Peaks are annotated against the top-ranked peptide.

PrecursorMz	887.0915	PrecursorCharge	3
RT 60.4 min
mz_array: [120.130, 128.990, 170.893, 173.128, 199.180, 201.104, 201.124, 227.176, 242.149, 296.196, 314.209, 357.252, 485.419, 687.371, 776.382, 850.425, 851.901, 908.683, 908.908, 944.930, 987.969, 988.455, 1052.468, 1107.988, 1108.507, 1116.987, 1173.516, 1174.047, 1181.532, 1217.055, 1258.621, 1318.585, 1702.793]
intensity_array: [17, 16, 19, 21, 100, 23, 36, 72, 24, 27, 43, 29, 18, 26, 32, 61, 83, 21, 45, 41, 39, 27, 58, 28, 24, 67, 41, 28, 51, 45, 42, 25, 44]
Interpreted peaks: 687.37 y5, 850.43 y6 +Y, 1181.53 y9 +DTD, 1318.59 y10 +H, 1702.79 y14, 851.90 y14²⁺, 908.91 y15²⁺ +N, 987.97 y17²⁺ +SA, 1052.47 y18²⁺ +E, 1116.99 y19²⁺ +E, 1173.52 y20²⁺ +L, 1217.06 y21²⁺ +S, 227.18 b2 +LL, 314.21 b3 +S, 1107.99 y19-H2O²⁺, 296.20 b3-H2O, 199.18 a2, 173.13 int(LS-CO), 201.12 int(LS)
Possible peptides:
* LLSLEESANPSSLHDTDYPTWQR, 99%
Modified residues: none; Elemental formula: C116H175N31O41; Precursor mass error: -1.3 ppm; Intensity explained: 72%; Cleavages seen: 11 of 22; Species: Aspergillus oryzae; Observed mass: 2658.253 Da; Order not shown by the fragments: S7-A8, P10-L13, D15-D17, P19-R23

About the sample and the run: The study covers Lathyrus oleraceus and Aspergillus oryzae RIB40. The study asks how spore inoculum size affects solid-state fermentation of whole yellow pea by Aspergillus oryzae, grown for 7 days. Aqueous extracts of colonized peas from different inoculum sizes were compared by secretome proteomics, alongside enzyme assays, colonization, biomass loss and sporulation. The sample: material: aqueous extract of colonized pea; time: 7 days; medium: whole yellow pea (solid-state fermentation). Proteolysis: trypsin. Measurements were performed with Orbitrap Exploris 480 as the instrument.